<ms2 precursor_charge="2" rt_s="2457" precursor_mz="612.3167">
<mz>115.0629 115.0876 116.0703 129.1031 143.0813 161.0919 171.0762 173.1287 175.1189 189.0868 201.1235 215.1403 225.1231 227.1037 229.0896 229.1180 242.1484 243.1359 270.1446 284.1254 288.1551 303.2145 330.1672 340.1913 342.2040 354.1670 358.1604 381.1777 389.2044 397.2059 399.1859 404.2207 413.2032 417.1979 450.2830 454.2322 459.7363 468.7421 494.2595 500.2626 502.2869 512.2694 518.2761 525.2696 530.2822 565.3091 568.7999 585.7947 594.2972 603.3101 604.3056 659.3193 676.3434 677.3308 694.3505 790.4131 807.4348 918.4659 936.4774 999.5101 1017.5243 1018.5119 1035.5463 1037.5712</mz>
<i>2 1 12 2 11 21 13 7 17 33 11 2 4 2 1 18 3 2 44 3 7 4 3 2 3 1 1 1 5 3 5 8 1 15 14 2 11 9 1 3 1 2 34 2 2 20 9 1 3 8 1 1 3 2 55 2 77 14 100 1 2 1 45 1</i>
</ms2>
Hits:
1. STVELEDFKR [99%]
Formula: C53H86N14O19 | Precursor mass error: -0.4 ppm | Intensity explained: 91% | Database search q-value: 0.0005 | Protein: Asporin (Aspn, A0A1W2Q6A1) | Taxon: Rattus norvegicus | Termini: one end was not made by the enzyme
Peak annotations: 175.12: y1 +R, 303.21: y2 +K, 450.28: y3 +F, 565.31: y4 +D, 694.35: y5 +E, 807.43: y6 +L, 404.22: y6^2, 936.48: y7 +E, 468.74: y7^2, 1035.55: y8 +V, 518.28: y8^2, 568.80: y9^2 +T, 189.09: b2 +ST, 288.16: b3 +V, 417.20: b4 +E, 530.28: b5 +L, 659.32: b6 +E, 676.34: y5-18, 677.33: y5-17, 790.41: y6-17, 918.47: y7-18, 459.74: y7-18^2, 1018.51: y8-17, 171.08: b2-18, 270.14: b3-18, 399.19: b4-18, 512.27: b5-18, 161.09: a2, 389.20: a4, 502.29: a5, 603.31: p-18^2, 173.13: TV-28 internal, 201.12: TV internal, 215.14: EL-28 internal, 225.12: EL-18 internal, 229.12: VE internal, 243.14: EL internal, 330.17: TVE internal, 342.20: VEL internal, 358.16: LED internal

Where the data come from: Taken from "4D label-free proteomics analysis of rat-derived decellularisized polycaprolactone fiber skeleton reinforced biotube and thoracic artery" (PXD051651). Source species: Rattus norvegicus. Sample conditions: material: decellularized polycaprolactone fiber reinforced biotube. Enzymatic digestion was performed using trypsin. Data were collected with HCD fragmentation on Orbitrap Fusion.